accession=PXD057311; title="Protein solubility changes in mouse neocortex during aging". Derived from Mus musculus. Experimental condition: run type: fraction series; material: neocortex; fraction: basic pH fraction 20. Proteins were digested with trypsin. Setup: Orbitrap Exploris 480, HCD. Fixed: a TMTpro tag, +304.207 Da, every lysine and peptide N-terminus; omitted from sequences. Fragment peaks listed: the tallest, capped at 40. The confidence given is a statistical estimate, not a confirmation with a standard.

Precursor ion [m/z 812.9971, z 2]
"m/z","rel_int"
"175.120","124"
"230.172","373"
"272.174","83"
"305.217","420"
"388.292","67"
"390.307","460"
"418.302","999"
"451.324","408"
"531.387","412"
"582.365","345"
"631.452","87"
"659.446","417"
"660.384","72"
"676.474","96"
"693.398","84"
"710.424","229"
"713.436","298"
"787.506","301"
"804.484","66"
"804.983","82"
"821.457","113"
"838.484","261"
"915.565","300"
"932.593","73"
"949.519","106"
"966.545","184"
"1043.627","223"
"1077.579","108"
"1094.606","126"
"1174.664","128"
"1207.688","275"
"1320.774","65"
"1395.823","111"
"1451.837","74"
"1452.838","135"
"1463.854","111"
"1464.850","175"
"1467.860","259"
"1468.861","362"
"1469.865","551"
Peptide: ILQQQQMK (almost certain)
Modifications: only the fixed ones
Elemental formula: C59[13C]14H127N15[15N]4O19S
Theoretical neutral mass: 1623.9627 Da
Precursor mass error: +10.4 ppm
Intensity explained: 67%
Backbone bonds with an ion: 7 of 7
Neutral mass: 1623.980 Da
Peak labels: 418.302 -> b1; 390.307 -> a1; 305.217 -> tag ion; 659.446 -> b3; 531.387 -> b2; 451.324 -> y1; 582.365 -> y2; 787.506 -> b4; 915.565 -> b5; 1207.688 -> y7; 838.484 -> y4; 710.424 -> y3; 1043.627 -> b6; 966.545 -> y5; 1174.664 -> b7; 1094.606 -> y6; 821.457 -> y4-NH3; 1077.579 -> y6-NH3; 949.519 -> y5-NH3; 631.452 -> a3; 693.398 -> y3-NH3; 804.983 -> parent-NH3(2+) iso1; 804.484 -> parent-NH3(2+)